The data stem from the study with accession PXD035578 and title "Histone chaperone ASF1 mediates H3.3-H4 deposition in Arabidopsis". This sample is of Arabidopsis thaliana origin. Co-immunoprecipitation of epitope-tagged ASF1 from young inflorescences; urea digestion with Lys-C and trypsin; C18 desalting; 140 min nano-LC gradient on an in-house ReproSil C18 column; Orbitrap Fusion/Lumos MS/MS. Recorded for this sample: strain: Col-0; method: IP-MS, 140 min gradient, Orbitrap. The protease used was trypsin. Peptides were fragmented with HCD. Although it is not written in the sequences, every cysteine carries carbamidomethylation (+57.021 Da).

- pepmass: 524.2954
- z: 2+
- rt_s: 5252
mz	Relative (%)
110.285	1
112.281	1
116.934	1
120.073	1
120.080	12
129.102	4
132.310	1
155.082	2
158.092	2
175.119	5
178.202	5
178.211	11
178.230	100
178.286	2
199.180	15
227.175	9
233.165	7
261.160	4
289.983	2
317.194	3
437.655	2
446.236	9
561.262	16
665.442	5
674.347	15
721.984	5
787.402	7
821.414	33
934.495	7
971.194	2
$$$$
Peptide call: ILFIDPSSR
Chance of being right: 0.99
Other candidates: none
Formula: C48H78N12O14
Precursor error: +0.2 ppm
Intensity explained: 47%
Bond coverage: 6 of 8
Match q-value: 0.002
Stretches of unproven order: P6-S8
What each peak is: 120.080 (immonium F); 158.092 (y1-17); 175.119 (y1); 199.180 (a2); 227.175 (b2); 233.165 (internal-LF-28); 261.160 (internal-LF); 446.236 (y4); 561.262 (y5); 674.347 (y6); 821.414 (y7); 934.495 (y8)